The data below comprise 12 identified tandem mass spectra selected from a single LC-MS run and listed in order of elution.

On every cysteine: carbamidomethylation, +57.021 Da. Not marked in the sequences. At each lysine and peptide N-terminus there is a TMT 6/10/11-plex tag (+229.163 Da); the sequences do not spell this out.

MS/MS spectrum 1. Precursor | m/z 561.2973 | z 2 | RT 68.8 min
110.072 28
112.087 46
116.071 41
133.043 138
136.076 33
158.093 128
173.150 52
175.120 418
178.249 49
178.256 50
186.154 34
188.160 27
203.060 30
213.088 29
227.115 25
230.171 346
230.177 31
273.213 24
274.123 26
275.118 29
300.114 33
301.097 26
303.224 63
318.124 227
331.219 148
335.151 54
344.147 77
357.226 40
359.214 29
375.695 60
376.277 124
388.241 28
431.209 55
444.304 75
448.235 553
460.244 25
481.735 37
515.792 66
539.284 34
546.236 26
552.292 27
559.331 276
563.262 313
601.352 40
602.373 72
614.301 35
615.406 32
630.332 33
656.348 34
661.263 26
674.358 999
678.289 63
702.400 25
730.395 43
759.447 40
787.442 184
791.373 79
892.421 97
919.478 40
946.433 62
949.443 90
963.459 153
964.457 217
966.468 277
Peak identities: 175.120 y1+ | 335.151 y2+ | 448.235 y3+ | 563.262 y4+ | 678.289 y5+ | 791.373 y6+ | 331.219 b1+ | 444.304 b2+ | 559.331 b3+ | 674.358 b4+ | 787.442 b5+ | 158.093 y1-NH3+ | 318.124 y2-NH3+ | 431.209 y3-NH3+ | 546.236 y4-NH3+ | 661.263 y5-NH3+ | 656.348 b4-H2O+ | 303.224 a1+ | 759.447 a5+ | 552.292 p-H2O++ | 274.123 internal LC | 344.147 internal LDD | 112.087 imm R-NH3 | 133.043 imm C(cam) | 230.171 cleaved tag
Peptide: TLDDLCR
Chance of being right: 99%
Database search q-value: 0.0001
Stretches of unproven order: none

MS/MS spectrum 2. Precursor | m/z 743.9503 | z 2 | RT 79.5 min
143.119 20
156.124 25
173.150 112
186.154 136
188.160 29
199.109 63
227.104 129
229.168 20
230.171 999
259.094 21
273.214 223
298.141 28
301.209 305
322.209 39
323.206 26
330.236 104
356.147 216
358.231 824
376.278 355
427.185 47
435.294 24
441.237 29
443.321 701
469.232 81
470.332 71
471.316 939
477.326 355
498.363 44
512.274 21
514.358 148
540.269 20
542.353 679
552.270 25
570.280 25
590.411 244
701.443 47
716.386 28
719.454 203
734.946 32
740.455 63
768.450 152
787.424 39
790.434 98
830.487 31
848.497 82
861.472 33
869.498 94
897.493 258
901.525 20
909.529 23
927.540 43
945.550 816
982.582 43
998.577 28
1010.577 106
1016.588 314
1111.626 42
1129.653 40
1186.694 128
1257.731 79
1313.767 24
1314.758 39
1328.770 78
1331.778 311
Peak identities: 376.278 y1+ | 477.326 y2+ | 590.411 y3+ | 719.454 y4+ | 848.497 y5+ | 945.550 y6+ | 1016.588 y7+ | 1186.694 y9+ | 301.209 b1+ | 358.231 b2+ | 471.316 b3+ | 542.353 b4+ | 768.450 b6+ | 897.493 b7+ | 1010.577 b8+ | 1111.626 b9+ | 701.443 y4-H2O+ | 830.487 y5-H2O+ | 927.540 y6-H2O+ | 998.577 y7-H2O+ | 273.214 a1+ | 330.236 a2+ | 443.321 a3+ | 514.358 a4+ | 740.455 a6+ | 869.498 a7+ | 982.582 a8+ | 734.946 p-H2O++ | 199.109 internal PE-CO | 227.104 internal PE | 259.094 internal EE | 298.141 internal APE | 356.147 internal PEE | 427.185 internal APEE | 469.232 internal PEEL | 570.280 internal PEELT | 230.171 cleaved tag
Peptide: AGIAPEELTK
Chance of being right: 99%
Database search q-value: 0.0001
Stretches of unproven order: none

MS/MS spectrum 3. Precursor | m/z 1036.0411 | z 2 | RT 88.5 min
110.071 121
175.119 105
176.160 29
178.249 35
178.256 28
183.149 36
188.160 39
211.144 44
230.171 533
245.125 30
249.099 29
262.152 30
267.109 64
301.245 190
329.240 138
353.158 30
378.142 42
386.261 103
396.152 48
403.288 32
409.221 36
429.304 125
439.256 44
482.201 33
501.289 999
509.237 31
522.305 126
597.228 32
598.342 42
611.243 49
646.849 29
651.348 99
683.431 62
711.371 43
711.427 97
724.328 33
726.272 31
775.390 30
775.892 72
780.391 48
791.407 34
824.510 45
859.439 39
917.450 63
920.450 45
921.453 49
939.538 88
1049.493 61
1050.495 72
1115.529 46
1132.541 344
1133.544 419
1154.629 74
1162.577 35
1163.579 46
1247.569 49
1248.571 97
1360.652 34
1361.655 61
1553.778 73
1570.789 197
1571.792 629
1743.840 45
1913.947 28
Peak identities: 175.119 y1+ | 262.152 y2+ | 409.221 y3+ | 522.305 y4+ | 651.348 y5+ | 780.391 y6+ | 917.450 y7+ | 1132.541 y9+ | 1247.569 y10+ | 1360.652 y11+ | 1570.789 y13+ | 329.240 b1+ | 386.261 b2+ | 501.289 b3+ | 598.342 b4+ | 711.427 b5+ | 824.510 b6+ | 939.538 b7+ | 1154.629 b9+ | 775.390 b12++ | 245.125 y2-NH3+ | 301.245 a1+ | 683.431 a5+ | 183.149 internal PL-CO | 211.144 internal PL | 249.099 internal HE-H2O | 267.109 internal HE | 353.158 internal SQH | 378.142 internal HEE-H2O | 396.152 internal HEE | 439.256 internal DPLI | 482.201 internal SQHE | 509.237 internal HEEL | 110.071 imm H | 230.171 cleaved tag | 1133.544 y9+ isotope
Peptide: VGDPLIDSQHEELFSR
Chance of being right: 99%
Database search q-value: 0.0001
Stretches of unproven order: S8-Q9

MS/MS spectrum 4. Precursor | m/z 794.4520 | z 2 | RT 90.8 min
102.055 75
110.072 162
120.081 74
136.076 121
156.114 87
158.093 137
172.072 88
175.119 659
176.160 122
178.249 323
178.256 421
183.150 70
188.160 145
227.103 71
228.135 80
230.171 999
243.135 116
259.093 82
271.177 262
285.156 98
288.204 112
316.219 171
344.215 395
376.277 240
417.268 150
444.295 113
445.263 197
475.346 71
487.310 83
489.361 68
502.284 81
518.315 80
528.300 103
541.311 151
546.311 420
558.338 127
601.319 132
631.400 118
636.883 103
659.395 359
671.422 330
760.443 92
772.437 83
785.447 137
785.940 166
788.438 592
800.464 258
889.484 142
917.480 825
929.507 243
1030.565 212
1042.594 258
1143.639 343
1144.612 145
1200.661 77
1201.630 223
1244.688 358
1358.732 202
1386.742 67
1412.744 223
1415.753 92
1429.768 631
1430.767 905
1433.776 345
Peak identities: 175.119 y1+ | 288.204 y2+ | 444.295 y4+ | 558.338 y5+ | 671.422 y6+ | 800.464 y7+ | 929.507 y8+ | 1042.594 y9+ | 1143.639 y10+ | 1244.688 y11+ | 344.215 b1+ | 445.263 b2+ | 546.311 b3+ | 659.395 b4+ | 788.438 b5+ | 917.480 b6+ | 1030.565 b7+ | 1144.612 b8+ | 1201.630 b9+ | 158.093 y1-NH3+ | 271.177 y2-NH3+ | 541.311 y5-NH3+ | 528.300 b3-H2O+ | 316.219 a1+ | 417.268 a2+ | 518.315 a3+ | 631.400 a4+ | 760.443 a5+ | 889.484 a6+ | 785.447 p-H2O++ | 785.940 p-NH3++ | 172.072 internal NG | 228.135 internal LN | 243.135 internal IE | 259.093 internal EE | 285.156 internal LNG | 102.055 imm E | 230.171 cleaved tag
Peptide: NTTIEELNGVLR
Chance of being right: 99%
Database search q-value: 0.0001
Stretches of unproven order: none

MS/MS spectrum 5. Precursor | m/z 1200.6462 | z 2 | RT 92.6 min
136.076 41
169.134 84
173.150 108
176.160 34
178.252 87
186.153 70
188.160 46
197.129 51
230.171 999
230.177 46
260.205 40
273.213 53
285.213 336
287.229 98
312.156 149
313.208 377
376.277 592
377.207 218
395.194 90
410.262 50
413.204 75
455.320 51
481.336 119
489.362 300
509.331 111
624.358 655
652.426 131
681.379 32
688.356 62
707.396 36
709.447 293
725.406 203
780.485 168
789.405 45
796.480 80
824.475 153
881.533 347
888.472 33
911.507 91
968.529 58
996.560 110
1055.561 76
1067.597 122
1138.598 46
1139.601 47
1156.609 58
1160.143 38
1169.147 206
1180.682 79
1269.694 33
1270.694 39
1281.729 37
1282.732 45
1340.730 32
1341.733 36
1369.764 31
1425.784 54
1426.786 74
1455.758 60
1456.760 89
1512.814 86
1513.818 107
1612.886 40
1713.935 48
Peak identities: 376.277 y1+ | 489.362 y2+ | 652.426 y3+ | 709.447 y4+ | 780.485 y5+ | 881.533 y6+ | 996.560 y7+ | 1067.597 y8+ | 1180.682 y9+ | 1281.729 y10+ | 1425.784 y12+ | 1512.814 y13+ | 377.207 b1+ | 688.356 b4+ | 789.405 b5+ | 888.472 b6+ | 410.262 b2-CH4SO+ | 509.331 b3-CH4SO+ | 624.358 b4-CH4SO+ | 725.406 b5-CH4SO+ | 824.475 b6-CH4SO+ | 911.507 b7-CH4SO+ | 968.529 b8-CH4SO+ | 1055.561 b9-CH4SO+ | 1156.609 b10-CH4SO+ | 1269.694 b11-CH4SO+ | 1340.730 b12-CH4SO+ | 1455.758 b13-CH4SO+ | 312.156 internal PVD | 413.204 internal PVDT | 136.076 imm Y | 230.171 cleaved tag | 1270.694 b11-CH4SO+ isotope | 1282.732 y10+ isotope | 1341.733 b12-CH4SO+ isotope | 1426.786 y12+ isotope | 1456.760 b13-CH4SO+ isotope | 1513.818 y13+ isotope
Peptide: M[+15.9949]PVDTVSGSTLADTAGYIK
Chance of being right: 99%
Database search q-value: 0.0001
Stretches of unproven order: P2-D4, G8-S9

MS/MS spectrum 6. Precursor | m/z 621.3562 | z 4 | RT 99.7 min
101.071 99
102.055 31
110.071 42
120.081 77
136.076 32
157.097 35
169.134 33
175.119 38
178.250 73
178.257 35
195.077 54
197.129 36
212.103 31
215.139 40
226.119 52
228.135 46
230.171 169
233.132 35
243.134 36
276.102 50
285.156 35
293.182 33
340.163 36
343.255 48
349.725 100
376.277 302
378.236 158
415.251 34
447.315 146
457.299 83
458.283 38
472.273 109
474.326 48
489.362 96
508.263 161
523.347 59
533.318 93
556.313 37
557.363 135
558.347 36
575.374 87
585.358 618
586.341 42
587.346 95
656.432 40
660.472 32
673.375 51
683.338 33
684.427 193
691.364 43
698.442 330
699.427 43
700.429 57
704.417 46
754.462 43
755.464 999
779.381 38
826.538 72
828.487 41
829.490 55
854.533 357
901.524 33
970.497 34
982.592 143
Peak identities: 376.277 y1+ | 447.315 y2+ | 575.374 y3+ | 704.417 y4+ | 343.255 b1+ | 457.299 b2+ | 585.358 b3+ | 684.427 b4+ | 558.347 y3-NH3+ | 557.363 a3+ | 656.432 a4+ | 340.163 internal PQN | 683.338 internal PQNTIE | 101.071 imm Q | 102.055 imm E | 230.171 cleaved tag
Peptide: INQVPQNTIEIADLEQAK
Chance of being right: 90%
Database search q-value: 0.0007
Stretches of unproven order: P5-L14

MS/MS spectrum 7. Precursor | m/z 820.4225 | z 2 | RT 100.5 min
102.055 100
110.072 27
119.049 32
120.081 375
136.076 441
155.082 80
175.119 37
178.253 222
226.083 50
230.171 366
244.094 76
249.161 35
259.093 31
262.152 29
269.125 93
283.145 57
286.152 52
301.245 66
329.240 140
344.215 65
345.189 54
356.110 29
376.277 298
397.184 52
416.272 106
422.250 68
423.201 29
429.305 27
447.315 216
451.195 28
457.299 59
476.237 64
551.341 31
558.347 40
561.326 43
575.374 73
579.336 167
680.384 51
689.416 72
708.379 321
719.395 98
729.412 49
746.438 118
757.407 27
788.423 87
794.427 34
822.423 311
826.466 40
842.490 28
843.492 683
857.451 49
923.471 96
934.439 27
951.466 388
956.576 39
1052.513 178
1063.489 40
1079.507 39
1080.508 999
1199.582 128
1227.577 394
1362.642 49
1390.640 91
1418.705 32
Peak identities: 175.119 y1+ | 262.152 y2+ | 344.215 b1+ | 457.299 b2+ | 719.395 b4+ | 345.189 y3-CH4SO+ | 857.451 y8-CH4SO+ | 429.305 a2+ | 788.423 p-CH4SO++ | 120.081 imm F | 230.171 cleaved tag
Peptide: NLFDLNGLDM[+15.9949]SR
Chance of being right: 90%
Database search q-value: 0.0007
Stretches of unproven order: F3-D4, L5-M10
Likely interfering peptide: VSYENEEFYLLPGNQAK, 3+, precursor 820.44. Ions: 376.277 y1+ | 416.272 b2+ | 447.315 y2+ | 575.374 y3+ | 579.336 b3+ | 689.416 y4+ | 708.379 b4+ | 746.438 y5+ | 822.423 b5+ | 843.492 y6+ | 951.466 b6+ | 956.576 y7+ | 1080.508 b7+ | 1227.577 b8+ | 1390.640 b9+

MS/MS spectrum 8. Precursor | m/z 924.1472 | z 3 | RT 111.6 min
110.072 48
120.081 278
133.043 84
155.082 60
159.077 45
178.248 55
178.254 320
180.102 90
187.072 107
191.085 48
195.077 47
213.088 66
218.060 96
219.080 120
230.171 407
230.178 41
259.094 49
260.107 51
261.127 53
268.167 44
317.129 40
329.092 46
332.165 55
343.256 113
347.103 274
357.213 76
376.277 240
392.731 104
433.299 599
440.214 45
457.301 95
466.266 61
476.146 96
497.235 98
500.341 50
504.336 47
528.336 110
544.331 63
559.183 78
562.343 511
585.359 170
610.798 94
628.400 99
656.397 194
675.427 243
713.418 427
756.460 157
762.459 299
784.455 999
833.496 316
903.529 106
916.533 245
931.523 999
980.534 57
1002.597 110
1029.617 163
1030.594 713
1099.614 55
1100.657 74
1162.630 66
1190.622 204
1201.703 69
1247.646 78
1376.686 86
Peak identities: 376.277 y1+ | 433.299 y2+ | 562.343 y3+ | 675.427 y4+ | 762.459 y5+ | 833.496 y6+ | 980.534 y7+ | 343.256 b1+ | 457.301 b2+ | 528.336 b3+ | 585.359 b4+ | 656.397 b5+ | 713.418 b6+ | 784.455 b7+ | 931.523 b8+ | 1030.594 b9+ | 1190.622 b10+ | 1247.646 b11+ | 1376.686 b12+ | 544.331 y3-H2O+ | 916.533 y7-CH4SO+ | 1029.617 y8-CH4SO+ | 1100.657 y9-CH4SO+ | 1201.703 y10-CH4SO+ | 500.341 a3+ | 628.400 a5+ | 756.460 a7+ | 903.529 a8+ | 1002.597 a9+ | 1162.630 a10+ | 159.077 internal AS | 187.072 internal GE | 191.085 internal M[+15.9949]A-CO | 218.060 internal CG | 219.080 internal M[+15.9949]A | 259.094 internal EE | 260.107 internal VC | 261.127 internal LM[+15.9949] | 317.129 internal VCG | 329.092 internal CGE-H2O | 332.165 internal ALM[+15.9949] | 347.103 internal CGE | 476.146 internal CGEE | 120.081 imm F | 133.043 imm C(cam) | 230.171 cleaved tag
Peptide: INAGAGAFVCGEETALM[+15.9949]ASIEGK
Chance of being right: 99%
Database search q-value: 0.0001
Stretches of unproven order: E13-L16

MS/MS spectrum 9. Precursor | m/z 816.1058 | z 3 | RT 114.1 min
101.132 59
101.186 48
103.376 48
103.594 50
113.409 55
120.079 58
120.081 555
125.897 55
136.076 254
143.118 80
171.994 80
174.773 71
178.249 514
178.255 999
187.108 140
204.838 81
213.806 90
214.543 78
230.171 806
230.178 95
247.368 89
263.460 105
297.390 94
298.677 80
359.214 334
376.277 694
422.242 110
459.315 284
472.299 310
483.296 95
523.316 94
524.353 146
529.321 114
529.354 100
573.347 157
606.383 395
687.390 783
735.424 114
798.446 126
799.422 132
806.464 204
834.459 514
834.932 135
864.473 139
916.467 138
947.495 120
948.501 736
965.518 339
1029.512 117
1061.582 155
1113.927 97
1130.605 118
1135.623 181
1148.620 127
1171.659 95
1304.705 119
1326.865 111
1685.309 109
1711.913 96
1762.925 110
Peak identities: 376.277 y1+ | 523.316 y2+ | 799.422 y4+ | 1029.512 y6+ | 359.214 b1+ | 472.299 b2+ | 573.347 b3+ | 687.390 b4+ | 834.459 b5+ | 948.501 b6+ | 1061.582 b7+ | 1148.620 b8+ | 1304.705 b10+ | 459.315 y2-CH4SO+ | 606.383 y3-CH4SO+ | 735.424 y4-CH4SO+ | 864.473 y5-CH4SO+ | 965.518 y6-CH4SO+ | 1135.623 y8-CH4SO+ | 1130.605 b8-H2O+ | 806.464 a5+ | 187.108 internal SV | 120.081 imm F | 230.171 cleaved tag
Peptide: EITNFNISVGITEEFM[+15.9949]K
Chance of being right: 99%
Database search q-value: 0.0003
Stretches of unproven order: V9-G10, T12-E13, E14-F15

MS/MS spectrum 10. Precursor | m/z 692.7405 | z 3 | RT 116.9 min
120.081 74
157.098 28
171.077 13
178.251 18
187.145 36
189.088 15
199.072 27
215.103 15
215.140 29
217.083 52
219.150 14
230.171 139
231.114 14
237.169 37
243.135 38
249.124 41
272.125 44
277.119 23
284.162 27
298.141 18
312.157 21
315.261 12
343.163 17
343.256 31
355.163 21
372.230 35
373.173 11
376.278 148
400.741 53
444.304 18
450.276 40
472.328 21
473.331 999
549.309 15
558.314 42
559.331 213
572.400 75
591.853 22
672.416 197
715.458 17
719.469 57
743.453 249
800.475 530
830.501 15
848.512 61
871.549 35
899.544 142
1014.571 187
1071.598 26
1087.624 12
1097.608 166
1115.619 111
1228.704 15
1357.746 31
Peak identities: 376.278 y1+ | 473.331 y2+ | 237.169 y2++ | 572.400 y3+ | 719.469 y4+ | 848.512 y5+ | 343.256 b1+ | 444.304 b2+ | 559.331 b3+ | 672.416 b4+ | 743.453 b5+ | 800.475 b6+ | 899.544 b7+ | 1014.571 b8+ | 1115.619 b9+ | 1228.704 b10+ | 1357.746 b11+ | 830.501 y5-H2O+ | 1097.608 b9-H2O+ | 315.261 a1+ | 715.458 a5+ | 871.549 a7+ | 1087.624 a9+ | 157.098 internal GV | 187.145 internal TI-CO | 189.088 internal TD-CO | 199.072 internal TD-H2O | 215.103 internal VD | 215.140 internal TI | 217.083 internal TD | 243.135 internal IE | 249.124 internal EF-CO | 272.125 internal GVD | 277.119 internal EF | 343.163 internal AGVD | 373.173 internal GVDT | 120.081 imm F | 230.171 cleaved tag
Peptide: LTDLAGVDTIEFVPK
Chance of being right: 99%
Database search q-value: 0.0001
Stretches of unproven order: none

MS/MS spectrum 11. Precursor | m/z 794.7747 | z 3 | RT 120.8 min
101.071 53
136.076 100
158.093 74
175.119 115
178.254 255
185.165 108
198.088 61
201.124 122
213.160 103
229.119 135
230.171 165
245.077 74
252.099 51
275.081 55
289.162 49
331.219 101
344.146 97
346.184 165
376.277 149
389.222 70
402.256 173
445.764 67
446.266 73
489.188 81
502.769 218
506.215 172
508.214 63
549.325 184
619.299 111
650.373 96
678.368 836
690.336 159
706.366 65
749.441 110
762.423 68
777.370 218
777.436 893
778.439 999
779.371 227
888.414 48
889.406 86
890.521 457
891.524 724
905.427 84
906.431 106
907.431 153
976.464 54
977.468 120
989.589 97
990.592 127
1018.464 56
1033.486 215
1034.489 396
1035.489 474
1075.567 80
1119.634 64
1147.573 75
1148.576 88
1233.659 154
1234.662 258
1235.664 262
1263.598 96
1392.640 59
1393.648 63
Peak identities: 376.277 y1+ | 762.423 y5+ | 331.219 b1+ | 706.366 b4+ | 1075.567 b8+ | 101.071 imm Q | 136.076 imm Y | 230.171 cleaved tag
Peptide: TM[+15.9949]LDLQGAYALVVAAEDK
Chance of being right: 90%
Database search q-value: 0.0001
Stretches of unproven order: M2-D4, L5-A8, Y9-V13, A14-D17
Likely interfering peptide: TAFEVLVEDIGAQSAICGGGR, 3+, precursor 793.75. Ions: 175.119 y1+ | 289.162 y3+ | 346.184 y4+ | 402.256 b2+ | 506.215 y5+ | 549.325 b3+ | 619.299 y6+ | 678.368 b4+ | 690.336 y7+ | 777.370 y8+ | 777.436 b5+ | 890.521 b6+ | 905.427 y9+ | 976.464 y10+ | 989.589 b7+ | 1033.486 y11+ | 1233.659 b9+

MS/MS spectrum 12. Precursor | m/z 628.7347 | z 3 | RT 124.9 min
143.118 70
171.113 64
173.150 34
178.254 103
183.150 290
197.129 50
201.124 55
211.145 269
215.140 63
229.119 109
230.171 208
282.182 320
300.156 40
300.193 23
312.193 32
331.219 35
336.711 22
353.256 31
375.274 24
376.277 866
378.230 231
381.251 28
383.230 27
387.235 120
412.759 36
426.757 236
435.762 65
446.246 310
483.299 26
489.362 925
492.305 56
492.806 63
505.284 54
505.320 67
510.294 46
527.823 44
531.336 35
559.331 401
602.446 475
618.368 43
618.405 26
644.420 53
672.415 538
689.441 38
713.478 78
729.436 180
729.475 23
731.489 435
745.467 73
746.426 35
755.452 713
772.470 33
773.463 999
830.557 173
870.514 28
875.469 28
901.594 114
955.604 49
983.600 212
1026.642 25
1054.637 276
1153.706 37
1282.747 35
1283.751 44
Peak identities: 376.277 y1+ | 489.362 y2+ | 602.446 y3+ | 731.489 y4+ | 830.557 y5+ | 901.594 y6+ | 331.219 b1+ | 446.246 b2+ | 559.331 b3+ | 672.415 b4+ | 773.463 b5+ | 870.514 b6+ | 983.600 b7+ | 1054.637 b8+ | 1153.706 b9+ | 1282.747 b10+ | 713.478 y4-H2O+ | 755.452 b5-H2O+ | 531.336 a3+ | 644.420 a4+ | 745.467 a5+ | 955.604 a7+ | 1026.642 a8+ | 143.118 internal AV-CO | 171.113 internal AV | 183.150 internal PL-CO | 197.129 internal LT-H2O | 201.124 internal DL-CO | 211.145 internal PL | 215.140 internal LT | 229.119 internal DL | 282.182 internal PLA | 300.156 internal AVE | 312.193 internal LTP | 381.251 internal PLAV | 383.230 internal TPLA | 510.294 internal PLAVE | 230.171 cleaved tag | 1283.751 b10+ isotope
Peptide: TDLLTPLAVEILK
Chance of being right: 99%
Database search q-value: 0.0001
Stretches of unproven order: none

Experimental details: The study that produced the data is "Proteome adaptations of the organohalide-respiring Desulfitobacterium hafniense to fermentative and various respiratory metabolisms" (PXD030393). Sample from Desulfitobacterium hafniense DCB-2. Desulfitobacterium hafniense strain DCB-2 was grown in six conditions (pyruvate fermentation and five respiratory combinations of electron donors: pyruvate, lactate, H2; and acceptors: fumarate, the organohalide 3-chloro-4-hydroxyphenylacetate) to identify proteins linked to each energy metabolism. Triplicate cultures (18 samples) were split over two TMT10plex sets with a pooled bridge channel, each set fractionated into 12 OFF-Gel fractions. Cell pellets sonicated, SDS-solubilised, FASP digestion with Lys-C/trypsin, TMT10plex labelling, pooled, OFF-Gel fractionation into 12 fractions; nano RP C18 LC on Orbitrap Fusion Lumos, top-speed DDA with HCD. Conditions of this sample: strain: DCB-2; material: cells; extract: OFF-Gel peptide fraction; fraction: 01. The proteins had been digested by trypsin. Peptides were fragmented with HCD and the spectra were recorded on Orbitrap Fusion Lumos.